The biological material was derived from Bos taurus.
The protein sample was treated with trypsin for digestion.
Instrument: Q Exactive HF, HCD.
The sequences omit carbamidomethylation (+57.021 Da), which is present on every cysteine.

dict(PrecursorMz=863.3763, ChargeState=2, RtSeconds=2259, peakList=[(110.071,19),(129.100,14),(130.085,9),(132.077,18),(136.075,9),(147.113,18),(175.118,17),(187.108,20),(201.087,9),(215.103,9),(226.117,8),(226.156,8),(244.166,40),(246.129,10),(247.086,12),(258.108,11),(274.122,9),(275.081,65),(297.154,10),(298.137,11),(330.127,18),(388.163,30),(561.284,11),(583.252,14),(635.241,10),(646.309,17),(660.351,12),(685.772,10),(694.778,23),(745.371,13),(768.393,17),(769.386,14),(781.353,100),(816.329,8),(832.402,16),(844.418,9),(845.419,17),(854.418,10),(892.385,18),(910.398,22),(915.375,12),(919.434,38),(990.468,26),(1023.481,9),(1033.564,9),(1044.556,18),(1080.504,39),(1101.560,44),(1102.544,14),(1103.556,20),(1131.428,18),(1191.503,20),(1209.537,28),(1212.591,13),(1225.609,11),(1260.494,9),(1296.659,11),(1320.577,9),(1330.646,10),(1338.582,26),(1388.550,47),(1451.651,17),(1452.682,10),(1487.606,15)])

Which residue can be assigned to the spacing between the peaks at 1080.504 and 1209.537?
gap=129.033; residue=glutamate (E); residue mass=129.043

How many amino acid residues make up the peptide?
Number of residues: 14.

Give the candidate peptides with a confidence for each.
NCLEEGLEPTCFEK
Confidence: 0.99

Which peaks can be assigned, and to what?
129.100 = y1-H2O, 130.085 = y1-NH3, 147.113 = y1, 247.086 = a2, 275.081 = b2, 388.163 = b3, 583.252 = y4, 781.353 = y6, 892.385 = y7-H2O, 910.398 = y7, 1023.481 = y8, 1080.504 = y9, 1209.537 = y10, 1320.577 = y11-H2O, 1338.582 = y11, 1451.651 = y12
Probable second peptide in the scan: GAESEDARQEEADVLASSVSDAEPK, 3+, precursor 864.06. Ions: 244.166 = y2, 258.108 = b3, 745.371 = y7, 832.402 = y8, 919.434 = y9, 990.468 = y10, 1103.556 = y11, 1388.550 = b13